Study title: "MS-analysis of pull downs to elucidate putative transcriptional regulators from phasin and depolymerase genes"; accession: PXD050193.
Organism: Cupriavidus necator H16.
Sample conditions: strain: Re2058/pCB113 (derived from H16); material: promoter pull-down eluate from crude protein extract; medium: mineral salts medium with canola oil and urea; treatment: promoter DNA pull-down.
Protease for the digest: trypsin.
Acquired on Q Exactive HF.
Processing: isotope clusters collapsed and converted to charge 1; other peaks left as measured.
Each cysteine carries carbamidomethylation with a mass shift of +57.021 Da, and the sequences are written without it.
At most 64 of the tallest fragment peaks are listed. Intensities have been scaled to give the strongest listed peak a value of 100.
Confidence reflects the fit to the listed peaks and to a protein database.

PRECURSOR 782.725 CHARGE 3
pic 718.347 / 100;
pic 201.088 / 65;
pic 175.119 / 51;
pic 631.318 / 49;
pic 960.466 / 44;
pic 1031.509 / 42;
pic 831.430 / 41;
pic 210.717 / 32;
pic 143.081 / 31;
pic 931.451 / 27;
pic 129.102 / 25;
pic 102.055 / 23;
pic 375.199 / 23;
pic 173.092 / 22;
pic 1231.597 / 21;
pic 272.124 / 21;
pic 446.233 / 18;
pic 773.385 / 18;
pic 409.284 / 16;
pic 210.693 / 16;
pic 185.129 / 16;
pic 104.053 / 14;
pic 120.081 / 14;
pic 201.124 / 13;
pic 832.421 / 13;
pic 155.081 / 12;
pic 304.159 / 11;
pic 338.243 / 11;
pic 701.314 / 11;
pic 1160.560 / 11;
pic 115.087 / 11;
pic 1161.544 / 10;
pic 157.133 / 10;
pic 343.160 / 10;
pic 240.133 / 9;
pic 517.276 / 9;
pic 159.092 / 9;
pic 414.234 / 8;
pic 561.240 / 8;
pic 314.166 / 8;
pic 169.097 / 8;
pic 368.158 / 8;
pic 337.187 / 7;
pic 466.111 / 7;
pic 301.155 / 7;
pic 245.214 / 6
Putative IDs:
1) MN[+0.9840]KGELVSAIAAEAELSNAAAER 80%
Observed mass: 2345.153 Da
Explained peaks: 102.055 (Imm-E), 104.053 (Imm-M), 115.087 (int(AA-CO)), 143.081 (int(AA)), 157.133 (int(AI-CO)), 173.092 (int(AE-CO)), 175.119 (y1), 185.129 (int(AI)), 201.088 (int(AE)), 201.124 (int(LS)), 272.124 (int(AAE)), 304.159 (y2), 343.160 (int(AAEA)), 375.199 (y3), 446.233 (y4), 517.276 (y5), 561.240 (b5), 631.318 (y6), 701.314 (y7-NH3), 718.347 (y7), 773.385 (b7), 831.430 (y8), 931.451 (b9), 960.466 (y9), 1031.509 (y10), 1160.560 (y11), 1231.597 (y12)